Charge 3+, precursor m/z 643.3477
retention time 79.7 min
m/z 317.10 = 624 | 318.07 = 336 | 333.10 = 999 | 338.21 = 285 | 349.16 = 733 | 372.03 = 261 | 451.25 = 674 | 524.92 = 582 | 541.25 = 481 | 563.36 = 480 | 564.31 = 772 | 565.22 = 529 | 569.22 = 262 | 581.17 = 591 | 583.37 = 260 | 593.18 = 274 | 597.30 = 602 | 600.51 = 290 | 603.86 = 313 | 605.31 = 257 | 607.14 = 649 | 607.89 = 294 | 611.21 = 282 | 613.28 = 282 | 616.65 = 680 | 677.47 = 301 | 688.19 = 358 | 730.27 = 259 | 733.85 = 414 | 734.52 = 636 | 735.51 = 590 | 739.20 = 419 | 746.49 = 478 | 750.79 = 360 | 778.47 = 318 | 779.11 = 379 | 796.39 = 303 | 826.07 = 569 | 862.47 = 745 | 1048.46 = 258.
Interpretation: GLYQGFN[+0.9840]VSVQGIIIYR
Confidence in the match: moderate
Other candidates: GLYQ[+0.9840]GFNVSVQGIIIYR [very weak]
Neutral mass: 1927.021 Da
Annotation (best match):
338.21: y2
451.25: y3
524.92: y9^2
564.31: y4
677.47: y5
730.27: b14-18^2
733.85: y13^2
734.52: y6
739.20: b14^2
796.39: b15^2
862.47: y7
1048.46: y9 or b10-18

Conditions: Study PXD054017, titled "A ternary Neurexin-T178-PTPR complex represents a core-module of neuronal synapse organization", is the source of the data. Species in the dataset: Mus musculus and Rattus norvegicus. Experimental condition: material: brain membrane fraction; treatment: affinity purification with anti-NRX3; method: Orbitrap Elite, CID top10. The protease used was trypsin. Fragment masses are of low resolution, good to about 0.5 m/z.